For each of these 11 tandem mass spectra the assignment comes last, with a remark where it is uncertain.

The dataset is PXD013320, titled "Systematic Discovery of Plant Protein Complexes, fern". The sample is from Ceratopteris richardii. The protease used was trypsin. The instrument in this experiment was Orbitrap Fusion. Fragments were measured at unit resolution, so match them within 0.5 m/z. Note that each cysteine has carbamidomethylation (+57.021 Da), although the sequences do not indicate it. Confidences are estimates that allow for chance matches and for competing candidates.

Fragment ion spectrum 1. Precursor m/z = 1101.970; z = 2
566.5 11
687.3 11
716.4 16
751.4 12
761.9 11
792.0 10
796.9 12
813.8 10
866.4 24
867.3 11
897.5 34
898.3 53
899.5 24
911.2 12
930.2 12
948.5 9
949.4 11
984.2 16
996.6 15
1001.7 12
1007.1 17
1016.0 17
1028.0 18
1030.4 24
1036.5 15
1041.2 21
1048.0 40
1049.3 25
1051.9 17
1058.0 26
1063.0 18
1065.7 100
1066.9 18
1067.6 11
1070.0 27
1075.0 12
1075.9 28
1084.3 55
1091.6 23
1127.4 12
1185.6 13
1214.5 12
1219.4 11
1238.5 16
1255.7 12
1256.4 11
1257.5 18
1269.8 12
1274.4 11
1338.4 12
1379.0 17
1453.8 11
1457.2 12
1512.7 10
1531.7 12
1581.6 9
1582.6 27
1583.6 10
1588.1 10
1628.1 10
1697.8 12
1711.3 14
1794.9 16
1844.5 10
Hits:
1) SGYTPDPNDPEYDPWSFSK picked at isotope +1 (0.70)
2) SGYTPDPN[Deamidated]DPEYDPWSFSK (0.10)
A deamidated peptide is hard to tell from a heavier isotope of the unmodified one.
Fragment ions (first sequence): 751.4 y6, 866.4 y7, 1255.7 y10, 1581.6 y13, 897.5 y15 2+, 1058.0 y18 2+, 1238.5 y10-NH3, 930.2 b9-NH3, 867.3 y7 iso1

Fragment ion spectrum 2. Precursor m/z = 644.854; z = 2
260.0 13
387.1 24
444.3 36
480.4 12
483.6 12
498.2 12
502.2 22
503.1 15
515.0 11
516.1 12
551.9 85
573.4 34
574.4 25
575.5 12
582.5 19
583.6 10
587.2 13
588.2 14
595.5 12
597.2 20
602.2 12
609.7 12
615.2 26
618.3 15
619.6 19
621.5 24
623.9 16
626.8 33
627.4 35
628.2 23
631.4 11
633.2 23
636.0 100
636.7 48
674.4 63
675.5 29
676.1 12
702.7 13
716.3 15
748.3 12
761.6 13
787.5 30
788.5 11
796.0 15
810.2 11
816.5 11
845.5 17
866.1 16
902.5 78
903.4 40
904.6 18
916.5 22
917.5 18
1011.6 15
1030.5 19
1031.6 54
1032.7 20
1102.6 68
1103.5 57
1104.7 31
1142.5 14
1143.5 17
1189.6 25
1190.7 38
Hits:
1) VSAEDITEALLK (0.99)
Fragment ions: 260.0 y2, 444.3 y4, 573.4 y5, 674.4 y6, 787.5 y7, 902.5 y8, 1031.6 y9, 1102.6 y10, 551.9 y10 2+, 1189.6 y11, 595.5 y11 2+, 387.1 b4, 502.2 b5, 615.2 b6, 716.3 b7, 845.5 b8, 916.5 b9, 1142.5 b11, 597.2 b6-H2O, 1011.6 b10-H2O, 636.0 parent-H2O 2+, 675.5 y6 iso1, 788.5 y7 iso1, 903.4 y8 iso1, 1032.7 y9 iso1, 1103.5 y10 iso1

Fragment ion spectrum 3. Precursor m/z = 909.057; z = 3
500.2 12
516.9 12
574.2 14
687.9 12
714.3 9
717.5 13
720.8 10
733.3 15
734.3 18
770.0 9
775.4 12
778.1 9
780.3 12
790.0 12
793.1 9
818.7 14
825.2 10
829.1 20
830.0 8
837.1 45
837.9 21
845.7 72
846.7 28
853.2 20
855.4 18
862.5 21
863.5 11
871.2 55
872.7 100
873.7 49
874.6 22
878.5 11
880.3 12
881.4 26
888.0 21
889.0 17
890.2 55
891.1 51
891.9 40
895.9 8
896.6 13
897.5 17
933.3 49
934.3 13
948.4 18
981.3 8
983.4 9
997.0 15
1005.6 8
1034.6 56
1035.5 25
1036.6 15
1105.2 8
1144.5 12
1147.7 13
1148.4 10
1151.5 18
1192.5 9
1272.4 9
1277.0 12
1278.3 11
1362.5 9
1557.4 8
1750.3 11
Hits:
1) DDKEEVEADEDSNTITAEPESESGK picked at isotope +1 (0.80)
2) DDKEEVEADEDSN[Deamidated]TITAEPESESGK (0.10)
A deamidated peptide is hard to tell from a heavier isotope of the unmodified one.
Fragment ions (first sequence): 733.3 y7, 862.5 y8, 933.3 y9, 1034.6 y10, 1147.7 y11, 837.1 b15-H2O 2+, 845.7 b15 2+ or b7, 1362.5 b12 or y13, 863.5 y8 iso1, 934.3 y9 iso1, 1035.5 y10 iso1

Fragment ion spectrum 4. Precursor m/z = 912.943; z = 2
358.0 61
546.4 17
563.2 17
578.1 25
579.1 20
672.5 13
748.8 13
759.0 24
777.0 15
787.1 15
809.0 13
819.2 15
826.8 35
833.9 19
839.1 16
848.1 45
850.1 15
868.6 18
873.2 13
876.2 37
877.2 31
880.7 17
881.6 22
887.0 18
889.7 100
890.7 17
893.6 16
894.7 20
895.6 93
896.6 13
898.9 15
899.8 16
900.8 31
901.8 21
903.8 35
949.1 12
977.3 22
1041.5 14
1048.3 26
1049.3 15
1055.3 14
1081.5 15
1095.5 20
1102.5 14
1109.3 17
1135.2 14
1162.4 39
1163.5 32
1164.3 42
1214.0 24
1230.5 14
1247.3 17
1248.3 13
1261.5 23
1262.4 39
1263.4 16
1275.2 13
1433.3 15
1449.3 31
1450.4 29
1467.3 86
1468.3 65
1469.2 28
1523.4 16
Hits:
1) TAENFVN[Deamidated]ATGLQGYPGGK (0.75)
2) TAEN[Deamidated]FVNATGLQGYPGGK (0.15)
These differ only in where the modification sits.
Fragment ions (first sequence): 358.0 y4, 578.1 y6, 819.2 y8, 876.2 y9, 977.3 y10, 1048.3 y11, 1262.4 y13, 1523.4 y15, 826.8 y16 2+, 563.2 b5, 777.0 b7, 848.1 b8, 949.1 b9, 1247.3 b12, 1467.3 b14, 759.0 b7-H2O, 1230.5 b12-NH3, 903.8 parent-H2O 2+, 1049.3 y11 iso1, 1248.3 b12 iso1, 1263.4 y13 iso1, 1468.3 b14 iso1

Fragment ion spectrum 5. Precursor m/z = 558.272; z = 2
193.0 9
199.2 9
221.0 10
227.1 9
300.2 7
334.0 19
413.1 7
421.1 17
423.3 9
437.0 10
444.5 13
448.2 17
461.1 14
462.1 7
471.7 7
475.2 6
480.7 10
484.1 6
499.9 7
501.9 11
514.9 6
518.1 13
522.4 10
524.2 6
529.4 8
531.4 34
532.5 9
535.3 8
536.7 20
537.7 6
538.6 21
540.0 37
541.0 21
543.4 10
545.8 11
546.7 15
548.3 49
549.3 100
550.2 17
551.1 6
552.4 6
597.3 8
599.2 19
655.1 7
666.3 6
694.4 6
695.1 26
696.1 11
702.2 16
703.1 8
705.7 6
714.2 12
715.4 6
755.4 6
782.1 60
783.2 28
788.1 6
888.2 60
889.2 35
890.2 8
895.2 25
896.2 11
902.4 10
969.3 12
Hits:
1) GYLSFSGGEAK (0.99)
Fragment ions: 461.1 y5, 548.3 y6, 695.1 y7, 782.1 y8, 895.2 y9, 448.2 y9 2+, 221.0 b2, 334.0 b3, 421.1 b4, 655.1 b6, 969.3 b10, 193.0 a2, 549.3 parent-H2O 2+, 696.1 y7 iso1, 783.2 y8 iso1, 896.2 y9 iso1

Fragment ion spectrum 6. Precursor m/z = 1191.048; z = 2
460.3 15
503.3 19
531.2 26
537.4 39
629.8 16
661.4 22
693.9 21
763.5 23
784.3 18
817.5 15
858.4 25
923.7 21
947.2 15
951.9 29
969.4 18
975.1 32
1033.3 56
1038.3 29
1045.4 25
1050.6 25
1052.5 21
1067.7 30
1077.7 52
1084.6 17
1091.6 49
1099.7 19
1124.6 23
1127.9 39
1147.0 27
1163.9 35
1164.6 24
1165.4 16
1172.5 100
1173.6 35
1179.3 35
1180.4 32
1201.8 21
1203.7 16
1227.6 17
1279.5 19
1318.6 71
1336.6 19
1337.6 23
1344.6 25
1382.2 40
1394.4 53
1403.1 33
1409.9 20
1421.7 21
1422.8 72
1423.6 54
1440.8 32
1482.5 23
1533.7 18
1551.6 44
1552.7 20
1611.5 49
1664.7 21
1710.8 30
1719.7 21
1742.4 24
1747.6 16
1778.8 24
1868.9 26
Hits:
1) DISTGELLESGVEQNM[Oxidation]DNGEVK picked at isotope +1 (0.90)
Fragment ions: 661.4 y6, 1050.6 y9, 1179.3 y10, 1422.8 y13, 1551.6 y14, 1664.7 y15, 1045.4 b10, 1201.8 b12, 1719.7 b16, 1533.7 y14-H2O, 1067.7 y20-H2O 2+, 1084.6 b11-H2O, 1033.3 y19 2+ or y9-NH3, 1180.4 y10 iso1, 1423.6 y13 iso1, 1552.7 y14 iso1

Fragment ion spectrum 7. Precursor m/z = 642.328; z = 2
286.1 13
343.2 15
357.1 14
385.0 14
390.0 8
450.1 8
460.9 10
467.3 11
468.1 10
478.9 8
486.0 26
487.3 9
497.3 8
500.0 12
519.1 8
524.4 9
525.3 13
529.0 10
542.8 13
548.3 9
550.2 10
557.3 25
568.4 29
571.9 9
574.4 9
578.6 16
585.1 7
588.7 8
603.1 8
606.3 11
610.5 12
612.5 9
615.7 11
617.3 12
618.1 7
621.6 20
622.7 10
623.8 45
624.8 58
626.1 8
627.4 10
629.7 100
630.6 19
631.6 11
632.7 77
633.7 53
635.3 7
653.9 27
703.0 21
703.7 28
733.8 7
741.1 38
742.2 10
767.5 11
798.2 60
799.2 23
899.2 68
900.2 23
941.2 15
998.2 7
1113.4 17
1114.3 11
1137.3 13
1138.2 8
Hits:
1) AVDVTGPN[Deamidated]GEPVK (0.95)
Fragment ions: 343.2 y3, 529.0 y5, 741.1 y7, 798.2 y8, 899.2 y9, 450.1 y9 2+, 998.2 y10, 1113.4 y11, 557.3 y11 2+, 385.0 b4, 486.0 b5, 941.2 b10, 626.1 y6-H2O, 357.1 a4, 742.2 y7 iso1, 799.2 y8 iso1, 900.2 y9 iso1, 1114.3 y11 iso1

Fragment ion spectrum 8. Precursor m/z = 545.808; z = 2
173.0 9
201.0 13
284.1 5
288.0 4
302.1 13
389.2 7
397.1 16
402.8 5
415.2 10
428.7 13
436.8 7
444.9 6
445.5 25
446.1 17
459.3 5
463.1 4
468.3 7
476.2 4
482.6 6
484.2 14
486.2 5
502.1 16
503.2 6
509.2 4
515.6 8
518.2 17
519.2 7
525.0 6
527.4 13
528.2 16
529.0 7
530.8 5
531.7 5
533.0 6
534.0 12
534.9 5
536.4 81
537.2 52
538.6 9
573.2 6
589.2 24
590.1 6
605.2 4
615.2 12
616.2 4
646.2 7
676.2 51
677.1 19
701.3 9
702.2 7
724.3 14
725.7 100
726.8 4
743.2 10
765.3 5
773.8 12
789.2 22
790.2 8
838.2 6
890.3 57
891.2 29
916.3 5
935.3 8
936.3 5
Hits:
1) SITLSAETLR (0.99)
Fragment ions: 288.0 y2, 389.2 y3, 518.2 y4, 589.2 y5, 676.2 y6, 789.2 y7, 890.3 y8, 201.0 b2, 302.1 b3, 415.2 b4, 502.1 b5, 573.2 b6, 916.3 b9, 284.1 b3-H2O, 397.1 b4-H2O, 484.2 b5-H2O, 173.0 a2, 536.4 parent-H2O 2+, 503.2 b5 iso1, 519.2 y4 iso1, 590.1 y5 iso1, 677.1 y6 iso1, 790.2 y7 iso1, 891.2 y8 iso1

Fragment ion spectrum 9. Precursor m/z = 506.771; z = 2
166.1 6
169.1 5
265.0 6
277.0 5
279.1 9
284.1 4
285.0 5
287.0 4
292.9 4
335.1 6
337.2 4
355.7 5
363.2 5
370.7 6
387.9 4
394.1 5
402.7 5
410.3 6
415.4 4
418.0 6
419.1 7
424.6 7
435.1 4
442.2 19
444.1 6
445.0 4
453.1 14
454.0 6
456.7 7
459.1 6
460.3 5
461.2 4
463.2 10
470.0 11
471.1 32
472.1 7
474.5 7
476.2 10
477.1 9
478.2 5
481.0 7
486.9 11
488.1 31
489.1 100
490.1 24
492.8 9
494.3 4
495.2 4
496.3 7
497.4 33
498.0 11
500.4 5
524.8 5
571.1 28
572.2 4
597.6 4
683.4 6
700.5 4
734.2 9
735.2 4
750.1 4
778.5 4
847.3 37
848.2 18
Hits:
1) SLEQIYLF (0.35)
Fragment ions: 166.1 y1, 279.1 y2, 442.2 y3, 571.1 b5, 734.2 b6, 847.3 b7, 497.4 parent-H2O 2+, 572.2 b5 iso1, 735.2 b6 iso1, 848.2 b7 iso1

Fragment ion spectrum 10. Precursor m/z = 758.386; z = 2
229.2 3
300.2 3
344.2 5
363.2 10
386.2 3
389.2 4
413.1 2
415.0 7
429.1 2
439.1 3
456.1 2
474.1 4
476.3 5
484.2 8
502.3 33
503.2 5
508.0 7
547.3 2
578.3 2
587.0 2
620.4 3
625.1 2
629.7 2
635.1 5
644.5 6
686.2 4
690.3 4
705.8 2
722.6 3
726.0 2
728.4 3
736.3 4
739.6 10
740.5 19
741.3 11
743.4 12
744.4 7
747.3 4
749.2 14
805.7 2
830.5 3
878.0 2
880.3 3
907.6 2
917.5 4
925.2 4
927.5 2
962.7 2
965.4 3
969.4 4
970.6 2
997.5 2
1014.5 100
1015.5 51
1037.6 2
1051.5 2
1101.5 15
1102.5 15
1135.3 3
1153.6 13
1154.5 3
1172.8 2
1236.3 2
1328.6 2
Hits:
1) DLDASPSSPVALTSR (0.99)
Fragment ions: 363.2 y3, 476.3 y4, 547.3 y5, 743.4 y7, 830.5 y8, 917.5 y9, 1014.5 y10, 1101.5 y11, 644.5 y13 2+, 229.2 b2, 344.2 b3, 502.3 b5, 686.2 b7, 969.4 b10, 1153.6 b12, 997.5 y10-NH3, 484.2 b5-H2O, 474.1 a5, 749.2 parent-H2O 2+, 503.2 b5 iso1, 744.4 y7 iso1, 970.6 b10 iso1, 1015.5 y10 iso1

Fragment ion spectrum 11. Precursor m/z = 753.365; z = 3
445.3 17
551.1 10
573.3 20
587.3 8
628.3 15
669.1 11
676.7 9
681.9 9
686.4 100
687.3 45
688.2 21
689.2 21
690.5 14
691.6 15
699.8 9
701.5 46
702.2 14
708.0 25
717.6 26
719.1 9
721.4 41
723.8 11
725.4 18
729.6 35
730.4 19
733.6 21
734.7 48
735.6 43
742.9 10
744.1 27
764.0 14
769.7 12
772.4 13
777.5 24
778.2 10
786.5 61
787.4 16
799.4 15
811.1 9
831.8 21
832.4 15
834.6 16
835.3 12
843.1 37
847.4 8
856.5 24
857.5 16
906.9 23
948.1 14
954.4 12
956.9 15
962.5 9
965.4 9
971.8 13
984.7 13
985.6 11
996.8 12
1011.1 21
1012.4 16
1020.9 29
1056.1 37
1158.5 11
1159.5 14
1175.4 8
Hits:
1) DANEVTHEDFNEGIIQVQAK picked at isotope +1 (0.98)
Fragment ions: 445.3 y4, 573.3 y5, 686.4 y6, 799.4 y7, 856.5 y8, 1158.5 b10, 701.5 b12 2+, 729.6 b13 2+, 786.5 b14 2+, 843.1 b15 2+, 906.9 b16 2+, 1056.1 b19 2+, 687.3 y6 iso1, 857.5 y8 iso1